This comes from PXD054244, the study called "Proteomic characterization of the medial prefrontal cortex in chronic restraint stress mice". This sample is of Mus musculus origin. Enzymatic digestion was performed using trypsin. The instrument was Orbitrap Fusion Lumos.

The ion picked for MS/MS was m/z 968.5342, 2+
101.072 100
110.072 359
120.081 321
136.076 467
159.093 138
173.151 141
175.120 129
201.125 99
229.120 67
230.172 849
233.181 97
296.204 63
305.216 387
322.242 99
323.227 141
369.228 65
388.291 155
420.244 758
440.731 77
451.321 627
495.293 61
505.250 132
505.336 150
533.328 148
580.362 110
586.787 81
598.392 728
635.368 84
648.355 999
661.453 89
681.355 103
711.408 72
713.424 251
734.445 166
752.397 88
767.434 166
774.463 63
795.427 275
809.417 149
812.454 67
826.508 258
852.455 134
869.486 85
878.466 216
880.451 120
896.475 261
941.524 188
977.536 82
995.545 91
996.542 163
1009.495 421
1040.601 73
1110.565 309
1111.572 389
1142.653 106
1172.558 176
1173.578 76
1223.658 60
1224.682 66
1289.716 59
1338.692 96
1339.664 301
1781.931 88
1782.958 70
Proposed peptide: [+304.2071]-DLDFTVDLDFK[+304.2071] (high)
Modifications: a TMTpro tag on the N-terminus and a TMTpro tag on K11; Formula: C77[13C]14H140N14[15N]4O27; Calculated mass: 1935.0486 Da; Mass error: +2.7 ppm; Matched intensity: 54%; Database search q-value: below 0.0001; Protein's organism: Mus musculus; Residues the ladder does not order: none
Identified fragments:
101.072 100 ?
110.072 359 ?
120.081 321 F immonium
136.076 467 ?
159.093 138 ?
173.151 141 ?
175.120 129 ?
201.125 99 int(TV)
229.120 67 int(LD)
230.172 849 ?
233.181 97 ?
296.204 63 ?
305.216 387 cleaved tag
322.242 99 ?
323.227 141 ?
369.228 65 ?
388.291 155 ?
420.244 758 b1
440.731 77 ?
451.321 627 y1
495.293 61 ?
505.250 132 ?
505.336 150 a2
533.328 148 b2
580.362 110 ?
586.787 81 ?
598.392 728 y2
635.368 84 ?
648.355 999 b3
661.453 89 ?
681.355 103 ?
711.408 72 ?
713.424 251 y3
734.445 166 ?
752.397 88 ?
767.434 166 a4
774.463 63 ?
795.427 275 b4
809.417 149 ?
812.454 67 ?
826.508 258 y4
852.455 134 ?
869.486 85 ?
878.466 216 b5-H2O
880.451 120 ?
896.475 261 b5
941.524 188 y5
977.536 82 b6-H2O
995.545 91 b6
996.542 163 ?
1009.495 421 ?
1040.601 73 y6
1110.565 309 b7
1111.572 389 b7 isotope
1142.653 106 ?
1172.558 176 ?
1173.578 76 ?
1223.658 60 b8
1224.682 66 ?
1289.716 59 ?
1338.692 96 b9
1339.664 301 ?
1781.931 88 ?
1782.958 70 ?